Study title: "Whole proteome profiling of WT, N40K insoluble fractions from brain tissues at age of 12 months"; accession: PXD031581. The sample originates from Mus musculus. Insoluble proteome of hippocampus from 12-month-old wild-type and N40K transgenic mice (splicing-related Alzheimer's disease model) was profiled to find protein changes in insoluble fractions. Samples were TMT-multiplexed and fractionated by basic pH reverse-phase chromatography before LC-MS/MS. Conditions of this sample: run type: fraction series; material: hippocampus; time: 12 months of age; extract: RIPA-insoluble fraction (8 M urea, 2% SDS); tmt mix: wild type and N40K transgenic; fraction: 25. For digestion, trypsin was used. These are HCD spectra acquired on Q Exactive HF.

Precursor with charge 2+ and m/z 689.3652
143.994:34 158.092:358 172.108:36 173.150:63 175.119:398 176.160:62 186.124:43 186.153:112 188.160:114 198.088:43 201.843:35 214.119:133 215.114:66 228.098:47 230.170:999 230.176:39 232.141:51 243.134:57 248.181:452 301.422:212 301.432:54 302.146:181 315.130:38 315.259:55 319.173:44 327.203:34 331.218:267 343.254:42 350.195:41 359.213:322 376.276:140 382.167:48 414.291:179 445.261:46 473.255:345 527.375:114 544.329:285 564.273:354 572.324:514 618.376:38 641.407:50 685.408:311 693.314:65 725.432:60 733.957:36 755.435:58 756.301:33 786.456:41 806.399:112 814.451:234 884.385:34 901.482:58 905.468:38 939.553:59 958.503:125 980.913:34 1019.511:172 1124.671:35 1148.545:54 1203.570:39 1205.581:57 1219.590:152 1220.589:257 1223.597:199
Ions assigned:
ion	m/z
y1+ +R	175.119
y2+ +G	232.141
y3+ +S	319.173
y6+ +SGT	564.273
y7+ +E	693.314
y8+ +L	806.399
y9+ +V	905.468
y10+ +N	1019.511
b1+ +[+229.1629]-E	359.213
b2+ +N	473.255
b3+ +V	572.324
b4+ +L	685.408
b5+ +E	814.451
b6+ +S	901.482
b7+ +G	958.503
y1-NH3+	158.092
y2-NH3+	215.114
y3-NH3+	302.146
a1+	331.218
a2+	445.261
a3+	544.329
a5+	786.456
internal NV-CO	186.124
internal NV	214.119
internal LE	243.134
internal NVL	327.203
intact tag	230.170
Putative peptide: [+229.1629]-ENVLESGTSGR (99%)
Formula: C53[13C]4H97N16[15N]O22
Mass error: +4.3 ppm
Explained intensity: 64%
Organism: Mus musculus
Measured neutral mass: 1376.716 Da
Order not fixed by the main ion series: none